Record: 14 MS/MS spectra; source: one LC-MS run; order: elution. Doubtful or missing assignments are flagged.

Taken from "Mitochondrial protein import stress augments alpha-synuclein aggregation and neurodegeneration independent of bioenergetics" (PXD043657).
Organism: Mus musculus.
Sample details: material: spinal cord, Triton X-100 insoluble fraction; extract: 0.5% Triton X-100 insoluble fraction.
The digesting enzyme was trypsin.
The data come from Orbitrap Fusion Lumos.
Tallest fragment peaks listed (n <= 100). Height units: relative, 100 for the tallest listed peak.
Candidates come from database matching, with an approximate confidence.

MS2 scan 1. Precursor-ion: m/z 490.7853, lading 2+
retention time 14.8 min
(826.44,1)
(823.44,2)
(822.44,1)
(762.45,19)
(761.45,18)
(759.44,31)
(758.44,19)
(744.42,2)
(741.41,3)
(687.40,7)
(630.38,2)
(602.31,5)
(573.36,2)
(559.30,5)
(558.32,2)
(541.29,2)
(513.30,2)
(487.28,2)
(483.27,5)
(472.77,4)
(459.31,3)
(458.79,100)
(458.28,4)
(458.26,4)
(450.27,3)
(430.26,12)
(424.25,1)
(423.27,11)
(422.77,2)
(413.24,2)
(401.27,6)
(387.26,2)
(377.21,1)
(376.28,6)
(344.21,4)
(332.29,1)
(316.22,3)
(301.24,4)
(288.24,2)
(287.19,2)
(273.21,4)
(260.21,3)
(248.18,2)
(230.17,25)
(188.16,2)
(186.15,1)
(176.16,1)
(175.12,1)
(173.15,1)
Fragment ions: no assignments
Peptide matches: unassigned

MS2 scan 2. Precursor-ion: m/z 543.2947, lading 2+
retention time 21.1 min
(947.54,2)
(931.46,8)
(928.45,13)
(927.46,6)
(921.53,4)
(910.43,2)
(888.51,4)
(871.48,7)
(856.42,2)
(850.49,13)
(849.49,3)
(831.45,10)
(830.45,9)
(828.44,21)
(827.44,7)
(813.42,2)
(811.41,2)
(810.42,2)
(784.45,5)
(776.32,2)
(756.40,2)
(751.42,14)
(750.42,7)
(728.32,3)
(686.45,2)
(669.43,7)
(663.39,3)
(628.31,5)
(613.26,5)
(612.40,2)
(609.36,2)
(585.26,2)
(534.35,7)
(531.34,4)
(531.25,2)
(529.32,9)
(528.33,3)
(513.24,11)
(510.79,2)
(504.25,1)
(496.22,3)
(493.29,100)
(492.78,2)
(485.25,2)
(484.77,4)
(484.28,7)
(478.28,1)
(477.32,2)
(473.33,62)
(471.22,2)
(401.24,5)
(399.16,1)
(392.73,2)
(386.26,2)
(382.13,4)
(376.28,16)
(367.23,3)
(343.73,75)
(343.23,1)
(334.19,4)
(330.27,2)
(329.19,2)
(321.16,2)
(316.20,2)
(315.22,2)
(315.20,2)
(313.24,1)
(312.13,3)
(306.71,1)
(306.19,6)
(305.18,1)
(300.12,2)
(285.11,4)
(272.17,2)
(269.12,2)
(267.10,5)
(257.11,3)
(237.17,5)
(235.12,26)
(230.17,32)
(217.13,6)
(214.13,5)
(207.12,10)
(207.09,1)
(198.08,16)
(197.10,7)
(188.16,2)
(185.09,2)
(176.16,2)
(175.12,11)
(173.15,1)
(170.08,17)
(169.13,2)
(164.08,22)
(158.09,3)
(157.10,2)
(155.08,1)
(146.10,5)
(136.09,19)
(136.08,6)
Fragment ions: no assignments
Peptide matches: unknown

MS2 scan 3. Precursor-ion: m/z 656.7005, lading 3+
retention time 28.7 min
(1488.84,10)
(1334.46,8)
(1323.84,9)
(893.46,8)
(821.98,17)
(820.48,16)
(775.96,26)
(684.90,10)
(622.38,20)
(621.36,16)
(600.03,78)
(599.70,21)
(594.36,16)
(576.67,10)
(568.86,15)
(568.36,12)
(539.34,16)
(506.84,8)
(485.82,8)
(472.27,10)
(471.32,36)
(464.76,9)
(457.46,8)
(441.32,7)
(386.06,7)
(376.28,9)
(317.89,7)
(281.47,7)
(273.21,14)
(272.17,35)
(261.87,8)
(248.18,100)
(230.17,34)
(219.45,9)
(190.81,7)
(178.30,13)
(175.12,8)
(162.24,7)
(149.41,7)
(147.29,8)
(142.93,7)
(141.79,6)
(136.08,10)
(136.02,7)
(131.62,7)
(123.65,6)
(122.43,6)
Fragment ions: no assignments
Peptide matches: not identified

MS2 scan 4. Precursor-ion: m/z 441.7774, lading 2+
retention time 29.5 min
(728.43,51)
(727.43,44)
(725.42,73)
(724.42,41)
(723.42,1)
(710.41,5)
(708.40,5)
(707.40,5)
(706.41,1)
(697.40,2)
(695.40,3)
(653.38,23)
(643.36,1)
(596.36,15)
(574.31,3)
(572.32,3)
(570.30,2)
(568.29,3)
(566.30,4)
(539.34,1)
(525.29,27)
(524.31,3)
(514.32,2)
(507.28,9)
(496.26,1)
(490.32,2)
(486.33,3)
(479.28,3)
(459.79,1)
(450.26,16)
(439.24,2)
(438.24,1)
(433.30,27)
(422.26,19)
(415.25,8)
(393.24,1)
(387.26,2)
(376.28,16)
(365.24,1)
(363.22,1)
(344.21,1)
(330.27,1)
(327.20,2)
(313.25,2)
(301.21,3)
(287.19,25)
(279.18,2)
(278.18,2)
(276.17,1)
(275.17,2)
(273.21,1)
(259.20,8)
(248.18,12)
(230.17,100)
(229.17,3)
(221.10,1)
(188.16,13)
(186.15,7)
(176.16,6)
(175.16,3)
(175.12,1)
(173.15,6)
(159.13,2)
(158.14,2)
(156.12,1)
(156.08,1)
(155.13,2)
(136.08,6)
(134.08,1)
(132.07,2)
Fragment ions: no assignments
Peptide matches: unassigned

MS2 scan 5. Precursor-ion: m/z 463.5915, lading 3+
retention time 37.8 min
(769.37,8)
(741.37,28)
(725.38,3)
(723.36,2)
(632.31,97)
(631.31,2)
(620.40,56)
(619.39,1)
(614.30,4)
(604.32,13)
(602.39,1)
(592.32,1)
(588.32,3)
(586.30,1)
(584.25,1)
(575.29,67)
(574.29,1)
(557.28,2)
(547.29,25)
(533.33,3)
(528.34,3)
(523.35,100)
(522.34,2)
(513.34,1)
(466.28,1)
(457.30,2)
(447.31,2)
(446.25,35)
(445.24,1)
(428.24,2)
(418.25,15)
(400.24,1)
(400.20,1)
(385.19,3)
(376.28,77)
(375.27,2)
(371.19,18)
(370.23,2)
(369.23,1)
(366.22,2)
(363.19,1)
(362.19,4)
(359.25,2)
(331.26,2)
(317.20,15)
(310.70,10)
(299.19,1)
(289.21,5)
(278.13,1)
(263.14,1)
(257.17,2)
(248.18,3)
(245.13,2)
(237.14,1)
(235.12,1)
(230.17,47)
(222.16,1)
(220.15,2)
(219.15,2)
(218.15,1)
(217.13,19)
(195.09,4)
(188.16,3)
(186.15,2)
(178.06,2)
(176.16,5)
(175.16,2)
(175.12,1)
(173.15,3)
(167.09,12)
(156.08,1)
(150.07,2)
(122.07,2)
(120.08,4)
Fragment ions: immonium F (120.08); int. GH-28 (167.09); int. GH (195.09); int. PF-28 (217.13); tag ion (230.17); int. HP (235.12); int. PF (245.13); a1 (289.21); y3^2 (310.70); b1 (317.20); y1-17 (359.25); y1 (376.28); b5^2 (385.19); a2 (418.25); b2-18 (428.24); b2 (446.25); y2 (523.35); a3 (547.29); b3-18 (557.28); b3 (575.29); y3-18 (602.39); a4 (604.32); b4-18 (614.30); y3 (620.40); b4 (632.31); a5 (741.37); b5 (769.37)
Peptide matches:
- (tmt)-SEEGHPFK(tmt) (very likely)

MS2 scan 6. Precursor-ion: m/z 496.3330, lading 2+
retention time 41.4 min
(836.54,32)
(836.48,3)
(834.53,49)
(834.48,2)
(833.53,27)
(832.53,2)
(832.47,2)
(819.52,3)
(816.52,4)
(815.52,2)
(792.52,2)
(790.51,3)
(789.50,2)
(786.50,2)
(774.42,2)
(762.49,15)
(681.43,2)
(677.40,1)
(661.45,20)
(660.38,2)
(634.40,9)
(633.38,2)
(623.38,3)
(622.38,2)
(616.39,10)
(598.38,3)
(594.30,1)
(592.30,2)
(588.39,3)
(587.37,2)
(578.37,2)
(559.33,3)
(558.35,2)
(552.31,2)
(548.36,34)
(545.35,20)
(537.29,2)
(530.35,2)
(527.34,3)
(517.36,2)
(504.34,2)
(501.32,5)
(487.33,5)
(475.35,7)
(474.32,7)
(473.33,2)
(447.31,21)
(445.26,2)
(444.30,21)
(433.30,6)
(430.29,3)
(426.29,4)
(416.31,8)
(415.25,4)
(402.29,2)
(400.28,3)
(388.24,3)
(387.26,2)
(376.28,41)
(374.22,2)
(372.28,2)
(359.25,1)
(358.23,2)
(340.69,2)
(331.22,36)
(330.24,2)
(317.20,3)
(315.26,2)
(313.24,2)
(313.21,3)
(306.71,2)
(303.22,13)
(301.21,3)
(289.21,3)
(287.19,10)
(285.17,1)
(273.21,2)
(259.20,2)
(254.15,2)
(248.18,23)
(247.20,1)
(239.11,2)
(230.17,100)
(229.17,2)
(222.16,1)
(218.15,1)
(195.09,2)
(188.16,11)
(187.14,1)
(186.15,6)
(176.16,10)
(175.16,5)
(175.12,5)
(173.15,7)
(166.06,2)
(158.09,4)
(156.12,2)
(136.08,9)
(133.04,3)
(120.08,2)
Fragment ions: no assignments
Peptide matches: no peptide assigned

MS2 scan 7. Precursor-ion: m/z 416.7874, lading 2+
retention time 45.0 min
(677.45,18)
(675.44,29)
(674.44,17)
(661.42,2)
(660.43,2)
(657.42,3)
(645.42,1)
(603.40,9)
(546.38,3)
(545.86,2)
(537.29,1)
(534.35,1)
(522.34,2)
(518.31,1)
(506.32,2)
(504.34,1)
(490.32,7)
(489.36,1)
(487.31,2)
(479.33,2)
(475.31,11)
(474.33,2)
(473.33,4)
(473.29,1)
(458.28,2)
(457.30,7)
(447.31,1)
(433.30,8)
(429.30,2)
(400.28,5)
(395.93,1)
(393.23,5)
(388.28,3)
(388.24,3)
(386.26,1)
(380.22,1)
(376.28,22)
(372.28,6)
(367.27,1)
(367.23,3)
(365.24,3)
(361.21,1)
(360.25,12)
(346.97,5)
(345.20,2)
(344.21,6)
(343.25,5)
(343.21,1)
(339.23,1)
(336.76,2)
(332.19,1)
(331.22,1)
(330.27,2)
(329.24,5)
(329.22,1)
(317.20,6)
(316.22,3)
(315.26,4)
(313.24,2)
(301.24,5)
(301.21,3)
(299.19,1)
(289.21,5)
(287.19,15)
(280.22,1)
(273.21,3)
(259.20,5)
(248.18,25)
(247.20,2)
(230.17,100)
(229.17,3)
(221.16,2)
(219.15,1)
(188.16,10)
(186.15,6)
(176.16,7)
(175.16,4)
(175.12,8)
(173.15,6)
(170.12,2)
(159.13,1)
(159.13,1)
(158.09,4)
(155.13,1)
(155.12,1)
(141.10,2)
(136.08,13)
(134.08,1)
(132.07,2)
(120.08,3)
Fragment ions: no assignments
Peptide matches: no peptide assigned

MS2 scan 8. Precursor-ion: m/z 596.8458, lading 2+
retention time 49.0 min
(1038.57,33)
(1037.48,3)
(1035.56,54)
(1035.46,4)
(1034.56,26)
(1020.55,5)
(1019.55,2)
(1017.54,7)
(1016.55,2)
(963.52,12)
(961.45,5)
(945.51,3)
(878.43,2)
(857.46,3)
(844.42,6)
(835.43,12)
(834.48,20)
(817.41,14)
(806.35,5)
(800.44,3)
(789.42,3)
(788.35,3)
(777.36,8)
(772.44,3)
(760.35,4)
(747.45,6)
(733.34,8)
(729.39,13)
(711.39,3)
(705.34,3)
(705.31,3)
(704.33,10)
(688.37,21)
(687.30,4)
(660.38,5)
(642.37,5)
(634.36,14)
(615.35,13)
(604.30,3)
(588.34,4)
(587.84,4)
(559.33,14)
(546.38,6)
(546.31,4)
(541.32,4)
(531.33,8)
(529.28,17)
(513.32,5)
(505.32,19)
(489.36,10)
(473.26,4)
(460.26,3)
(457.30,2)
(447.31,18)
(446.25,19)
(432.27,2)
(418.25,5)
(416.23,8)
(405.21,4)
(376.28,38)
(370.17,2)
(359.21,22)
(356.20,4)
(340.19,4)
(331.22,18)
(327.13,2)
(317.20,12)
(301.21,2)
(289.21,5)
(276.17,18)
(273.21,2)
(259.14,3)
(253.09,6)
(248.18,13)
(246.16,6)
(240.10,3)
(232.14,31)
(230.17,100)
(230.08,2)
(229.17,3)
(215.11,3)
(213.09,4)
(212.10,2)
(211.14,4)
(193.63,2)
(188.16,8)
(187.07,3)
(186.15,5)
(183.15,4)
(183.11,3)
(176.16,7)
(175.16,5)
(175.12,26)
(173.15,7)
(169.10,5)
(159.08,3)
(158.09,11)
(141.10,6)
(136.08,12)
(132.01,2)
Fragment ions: y1-17 (158.09); y1 (175.12); tag ion (230.17); y2 (331.22); b1 (359.21); a2 (418.25); b2 (446.25); a3 (531.33); b3-18 (541.32); b3 (559.33); precursor-18^2 (587.84); precursor-18^2 13C (588.34); y4 (634.36); b4-64 (642.37); y5 (747.45); y6 (834.48)
Peptide matches:
- (tmt)-ESLM(ox)RRR (toss-up)

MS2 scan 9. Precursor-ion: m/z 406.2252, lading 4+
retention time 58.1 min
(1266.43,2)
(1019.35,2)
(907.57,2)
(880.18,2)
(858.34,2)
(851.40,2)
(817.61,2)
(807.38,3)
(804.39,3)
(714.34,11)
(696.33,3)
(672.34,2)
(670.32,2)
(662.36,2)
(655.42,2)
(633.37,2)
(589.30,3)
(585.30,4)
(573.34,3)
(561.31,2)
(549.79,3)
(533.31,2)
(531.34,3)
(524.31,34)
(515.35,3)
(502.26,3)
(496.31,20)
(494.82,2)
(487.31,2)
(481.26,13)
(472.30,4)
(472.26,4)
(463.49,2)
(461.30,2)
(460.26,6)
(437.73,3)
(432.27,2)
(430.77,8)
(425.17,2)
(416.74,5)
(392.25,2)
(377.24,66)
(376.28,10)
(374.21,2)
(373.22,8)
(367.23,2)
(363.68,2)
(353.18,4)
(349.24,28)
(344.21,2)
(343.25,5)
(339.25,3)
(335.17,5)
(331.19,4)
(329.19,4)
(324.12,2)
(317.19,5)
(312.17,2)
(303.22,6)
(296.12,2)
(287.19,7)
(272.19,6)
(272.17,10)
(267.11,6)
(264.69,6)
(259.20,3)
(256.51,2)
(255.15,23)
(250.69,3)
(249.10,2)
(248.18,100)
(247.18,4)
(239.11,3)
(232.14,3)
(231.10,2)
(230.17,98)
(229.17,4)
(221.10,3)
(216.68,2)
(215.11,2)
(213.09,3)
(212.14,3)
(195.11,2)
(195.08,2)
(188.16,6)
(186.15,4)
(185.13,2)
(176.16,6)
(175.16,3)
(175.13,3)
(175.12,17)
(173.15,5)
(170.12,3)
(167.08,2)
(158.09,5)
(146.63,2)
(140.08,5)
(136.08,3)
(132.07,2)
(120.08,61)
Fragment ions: no assignments
Peptide matches: not identified

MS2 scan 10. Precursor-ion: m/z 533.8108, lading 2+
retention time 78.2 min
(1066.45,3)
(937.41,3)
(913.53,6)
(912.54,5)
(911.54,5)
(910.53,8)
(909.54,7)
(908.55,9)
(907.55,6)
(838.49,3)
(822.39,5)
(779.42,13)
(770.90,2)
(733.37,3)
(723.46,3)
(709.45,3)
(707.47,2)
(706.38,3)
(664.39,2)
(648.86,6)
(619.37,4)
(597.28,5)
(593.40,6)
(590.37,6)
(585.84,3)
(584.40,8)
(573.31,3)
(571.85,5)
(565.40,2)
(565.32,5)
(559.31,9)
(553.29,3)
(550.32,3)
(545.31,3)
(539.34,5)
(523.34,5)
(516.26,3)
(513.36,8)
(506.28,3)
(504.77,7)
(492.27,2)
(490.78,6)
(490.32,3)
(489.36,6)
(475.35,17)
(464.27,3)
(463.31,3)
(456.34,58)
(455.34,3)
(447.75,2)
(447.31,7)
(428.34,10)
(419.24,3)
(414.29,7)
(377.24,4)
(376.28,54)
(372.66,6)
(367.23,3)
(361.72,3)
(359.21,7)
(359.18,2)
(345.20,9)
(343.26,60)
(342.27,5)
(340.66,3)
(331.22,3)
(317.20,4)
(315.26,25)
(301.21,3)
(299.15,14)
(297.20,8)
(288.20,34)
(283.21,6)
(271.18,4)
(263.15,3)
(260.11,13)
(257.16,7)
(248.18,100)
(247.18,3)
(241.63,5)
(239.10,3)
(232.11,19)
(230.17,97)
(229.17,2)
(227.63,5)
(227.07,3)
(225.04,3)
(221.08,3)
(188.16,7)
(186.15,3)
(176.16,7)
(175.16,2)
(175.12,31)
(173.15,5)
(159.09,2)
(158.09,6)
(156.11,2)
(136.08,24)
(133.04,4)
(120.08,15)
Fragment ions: no assignments
Peptide matches: no peptide assigned

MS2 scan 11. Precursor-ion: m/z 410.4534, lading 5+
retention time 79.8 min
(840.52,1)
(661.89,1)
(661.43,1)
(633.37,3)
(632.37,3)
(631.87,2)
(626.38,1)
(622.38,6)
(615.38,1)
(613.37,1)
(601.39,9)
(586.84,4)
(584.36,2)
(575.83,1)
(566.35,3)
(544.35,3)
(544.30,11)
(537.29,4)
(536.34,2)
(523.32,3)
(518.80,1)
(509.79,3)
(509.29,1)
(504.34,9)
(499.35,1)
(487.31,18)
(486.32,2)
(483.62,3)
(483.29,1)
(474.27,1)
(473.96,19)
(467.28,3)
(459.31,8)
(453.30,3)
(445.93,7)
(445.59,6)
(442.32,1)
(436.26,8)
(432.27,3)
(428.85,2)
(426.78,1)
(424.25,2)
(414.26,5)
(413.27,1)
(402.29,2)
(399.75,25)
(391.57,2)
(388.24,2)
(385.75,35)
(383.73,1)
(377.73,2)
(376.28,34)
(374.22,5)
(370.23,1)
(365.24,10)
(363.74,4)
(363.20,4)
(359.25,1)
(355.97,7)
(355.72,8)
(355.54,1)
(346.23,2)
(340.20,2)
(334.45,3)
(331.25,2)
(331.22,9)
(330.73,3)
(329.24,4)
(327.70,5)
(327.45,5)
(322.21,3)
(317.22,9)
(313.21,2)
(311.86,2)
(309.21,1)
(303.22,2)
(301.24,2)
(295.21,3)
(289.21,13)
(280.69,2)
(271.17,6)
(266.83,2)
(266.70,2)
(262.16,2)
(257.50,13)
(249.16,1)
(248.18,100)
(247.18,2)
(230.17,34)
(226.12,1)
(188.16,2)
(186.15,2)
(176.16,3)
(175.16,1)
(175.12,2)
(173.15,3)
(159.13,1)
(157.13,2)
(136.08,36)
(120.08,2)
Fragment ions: no assignments
Peptide matches: no reliable match

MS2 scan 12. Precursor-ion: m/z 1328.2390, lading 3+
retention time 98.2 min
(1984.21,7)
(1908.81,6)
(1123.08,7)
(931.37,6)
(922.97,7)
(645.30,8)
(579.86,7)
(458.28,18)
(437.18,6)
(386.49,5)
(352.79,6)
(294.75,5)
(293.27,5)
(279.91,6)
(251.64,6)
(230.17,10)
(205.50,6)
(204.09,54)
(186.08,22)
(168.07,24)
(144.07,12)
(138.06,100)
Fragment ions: no assignments
Peptide matches: unassigned

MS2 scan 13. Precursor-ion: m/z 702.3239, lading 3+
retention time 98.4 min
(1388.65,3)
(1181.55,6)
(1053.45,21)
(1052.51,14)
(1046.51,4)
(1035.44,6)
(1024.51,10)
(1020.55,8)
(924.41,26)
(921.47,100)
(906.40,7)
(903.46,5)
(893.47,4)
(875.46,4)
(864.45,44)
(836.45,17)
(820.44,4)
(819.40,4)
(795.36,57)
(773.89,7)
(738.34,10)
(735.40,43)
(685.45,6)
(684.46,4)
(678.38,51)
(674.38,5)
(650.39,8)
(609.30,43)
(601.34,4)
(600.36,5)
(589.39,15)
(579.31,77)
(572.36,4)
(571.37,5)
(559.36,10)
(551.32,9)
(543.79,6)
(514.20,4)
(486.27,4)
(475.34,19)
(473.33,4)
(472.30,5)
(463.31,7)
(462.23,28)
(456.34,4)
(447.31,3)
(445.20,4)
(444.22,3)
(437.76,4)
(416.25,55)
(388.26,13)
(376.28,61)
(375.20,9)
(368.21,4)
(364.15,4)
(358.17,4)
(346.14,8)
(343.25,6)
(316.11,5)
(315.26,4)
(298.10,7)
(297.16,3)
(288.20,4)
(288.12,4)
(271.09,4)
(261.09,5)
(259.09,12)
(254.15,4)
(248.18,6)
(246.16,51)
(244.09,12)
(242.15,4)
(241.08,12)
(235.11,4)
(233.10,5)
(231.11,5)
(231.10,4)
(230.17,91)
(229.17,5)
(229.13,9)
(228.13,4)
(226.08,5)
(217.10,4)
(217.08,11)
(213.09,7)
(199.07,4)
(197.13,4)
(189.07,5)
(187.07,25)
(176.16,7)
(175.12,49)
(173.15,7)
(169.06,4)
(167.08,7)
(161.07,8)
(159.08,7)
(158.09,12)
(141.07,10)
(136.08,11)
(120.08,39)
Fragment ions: no assignments
Peptide matches: unassigned

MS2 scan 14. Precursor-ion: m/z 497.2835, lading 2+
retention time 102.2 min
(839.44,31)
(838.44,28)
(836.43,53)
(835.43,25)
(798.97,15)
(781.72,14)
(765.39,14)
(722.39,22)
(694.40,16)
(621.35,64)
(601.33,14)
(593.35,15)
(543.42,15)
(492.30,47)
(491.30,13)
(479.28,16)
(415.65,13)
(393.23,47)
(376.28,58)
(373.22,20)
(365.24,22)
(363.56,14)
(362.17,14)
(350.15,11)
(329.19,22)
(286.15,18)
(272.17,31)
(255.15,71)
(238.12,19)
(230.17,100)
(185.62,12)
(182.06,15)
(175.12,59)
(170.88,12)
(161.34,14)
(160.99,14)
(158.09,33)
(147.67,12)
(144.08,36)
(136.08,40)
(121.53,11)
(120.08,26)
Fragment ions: y1-17 (158.09); y1 (175.12); y2-17 (255.15); y2 (272.17); y3 (329.19); a6 (694.40); b6 (722.39)
Peptide matches:
- (ac)-QPQRLGPR (long shot)